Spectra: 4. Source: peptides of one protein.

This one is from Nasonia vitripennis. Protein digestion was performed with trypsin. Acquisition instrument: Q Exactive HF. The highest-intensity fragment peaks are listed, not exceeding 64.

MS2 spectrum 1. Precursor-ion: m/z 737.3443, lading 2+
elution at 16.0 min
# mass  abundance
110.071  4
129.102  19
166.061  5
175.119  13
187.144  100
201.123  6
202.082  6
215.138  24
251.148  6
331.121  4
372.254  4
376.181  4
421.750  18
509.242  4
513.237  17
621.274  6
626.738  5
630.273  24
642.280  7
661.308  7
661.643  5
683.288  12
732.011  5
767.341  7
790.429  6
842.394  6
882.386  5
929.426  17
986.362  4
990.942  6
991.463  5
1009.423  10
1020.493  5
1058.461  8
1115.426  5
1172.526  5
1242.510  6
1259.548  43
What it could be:
  TISNESSLEHNDK	99%
Peak assignments: 376.181: y(3) +NDK, 513.237: y(4) +H, 642.280: y(5) +E, 842.394: y(7) +SL, 929.426: y(8) +S, 1058.461: y(9) +E, 1172.526: y(10) +N, 1259.548: y(11) +S, 630.273: y(11)(2+), 215.138: b(2) +TI, 129.102: y(1)-H2O, 1242.510: y(11)-NH3, 621.274: y(11)-H2O(2+), 187.144: a(2), 201.123: IS internal, 202.082: SN internal, 331.121: SNE internal, 110.071: immonium H

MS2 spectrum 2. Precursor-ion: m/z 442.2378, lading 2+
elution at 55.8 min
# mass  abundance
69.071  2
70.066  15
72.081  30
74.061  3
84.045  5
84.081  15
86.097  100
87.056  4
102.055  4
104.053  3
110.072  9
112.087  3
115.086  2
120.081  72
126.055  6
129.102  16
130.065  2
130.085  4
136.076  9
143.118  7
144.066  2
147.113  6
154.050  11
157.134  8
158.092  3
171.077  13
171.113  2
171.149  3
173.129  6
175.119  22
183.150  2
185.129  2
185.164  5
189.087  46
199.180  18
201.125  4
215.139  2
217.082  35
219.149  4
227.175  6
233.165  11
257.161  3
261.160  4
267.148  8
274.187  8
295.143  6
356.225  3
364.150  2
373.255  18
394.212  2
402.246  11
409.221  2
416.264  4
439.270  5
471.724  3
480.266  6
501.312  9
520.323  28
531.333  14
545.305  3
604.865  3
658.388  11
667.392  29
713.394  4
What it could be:
  SEFFVVR	99%
Peak assignments: 175.119: y(1) +R, 274.187: y(2) +V, 373.255: y(3) +V, 520.323: y(4) +F, 667.392: y(5) +F, 217.082: b(2) +SE, 364.150: b(3) +F, 158.092: y(1)-NH3, 257.161: y(2)-NH3, 356.225: y(3)-NH3, 189.087: a(2), 267.148: FF-CO internal, 295.143: FF internal, 394.212: FFV internal, 72.081: immonium V, 84.045: immonium E-H2O, 102.055: immonium E, 112.087: immonium R-NH3, 120.081: immonium F

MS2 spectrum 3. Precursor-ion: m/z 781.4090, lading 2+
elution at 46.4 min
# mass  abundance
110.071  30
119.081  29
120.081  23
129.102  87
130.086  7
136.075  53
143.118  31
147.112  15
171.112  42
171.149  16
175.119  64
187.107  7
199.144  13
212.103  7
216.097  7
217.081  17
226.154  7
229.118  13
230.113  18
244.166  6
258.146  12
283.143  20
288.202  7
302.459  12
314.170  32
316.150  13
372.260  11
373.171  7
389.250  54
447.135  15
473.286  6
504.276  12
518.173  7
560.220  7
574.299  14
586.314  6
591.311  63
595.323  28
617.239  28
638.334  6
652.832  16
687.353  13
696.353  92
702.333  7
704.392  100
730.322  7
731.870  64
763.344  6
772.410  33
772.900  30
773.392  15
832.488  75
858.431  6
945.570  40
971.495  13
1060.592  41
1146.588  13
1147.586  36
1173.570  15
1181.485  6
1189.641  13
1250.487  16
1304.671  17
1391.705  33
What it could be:
  VASDEDLKLSDTLR	99%
Peak assignments: 175.119: y(1) +R, 288.202: y(2) +L, 389.250: y(3) +T, 504.276: y(4) +D, 591.311: y(5) +S, 704.392: y(6) +L, 832.488: y(7) +K, 945.570: y(8) +L, 473.286: y(8)(2+), 1060.592: y(9) +D, 1189.641: y(10) +E, 595.323: y(10)(2+), 1304.671: y(11) +D, 652.832: y(11)(2+), 1391.705: y(12) +S, 696.353: y(12)(2+), 731.870: y(13)(2+) +A, 171.112: b(2) +VA, 258.146: b(3) +S, 373.171: b(4) +D, 617.239: b(6) +ED, 730.322: b(7) +L, 971.495: b(9) +KL, 1173.570: b(11) +SD, 586.314: y(10)-H2O(2+), 687.353: y(12)-H2O(2+), 143.118: a(2), 702.333: a(7), 772.410: precursor-H2O(2+), 772.900: precursor-NH3(2+), 217.081: DT internal, 229.118: DL internal, 316.150: LSD internal, 447.135: SDED internal

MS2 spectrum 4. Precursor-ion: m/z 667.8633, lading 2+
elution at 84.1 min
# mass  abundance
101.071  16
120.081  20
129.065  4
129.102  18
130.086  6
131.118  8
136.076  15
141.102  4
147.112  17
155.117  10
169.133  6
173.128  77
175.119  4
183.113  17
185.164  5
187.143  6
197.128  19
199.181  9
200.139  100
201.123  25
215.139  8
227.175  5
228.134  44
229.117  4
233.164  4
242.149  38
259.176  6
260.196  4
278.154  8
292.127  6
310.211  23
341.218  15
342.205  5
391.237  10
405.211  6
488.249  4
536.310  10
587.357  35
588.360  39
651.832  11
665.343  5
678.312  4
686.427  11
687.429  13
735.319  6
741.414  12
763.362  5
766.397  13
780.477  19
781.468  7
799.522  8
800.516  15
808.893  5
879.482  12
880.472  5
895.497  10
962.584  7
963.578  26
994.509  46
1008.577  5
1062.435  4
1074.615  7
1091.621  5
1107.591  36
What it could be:
  NLIDLTEFEIK	99%
Peak assignments: 147.112: y(1) +K, 260.196: y(2) +I, 536.310: y(4) +FE, 665.343: y(5) +E, 766.397: y(6) +T, 879.482: y(7) +L, 994.509: y(8) +D, 1107.591: y(9) +I, 228.134: b(2) +NL, 341.218: b(3) +I, 129.102: y(1)-H2O, 130.086: y(1)-NH3, 200.139: a(2), 342.205: LID internal, 120.081: immonium F
Probable second peptide in the scan: GALQYLVPVLMK/2 at m/z 666.39, with 129.065: b(2), 242.149: b(3), 278.154: y(2), 391.237: y(3), 587.357: y(5), 686.427: y(6)

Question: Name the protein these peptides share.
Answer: Sorting nexin (100119290, A0A7M7IQ87).

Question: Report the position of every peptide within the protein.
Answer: TISNESSLEHNDK (21-33), SEFFVVR (65-71), VASDEDLKLSDTLR (288-301), NLIDLTEFEIK (386-396).

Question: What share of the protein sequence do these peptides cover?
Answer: 11% (45 of 415 residues).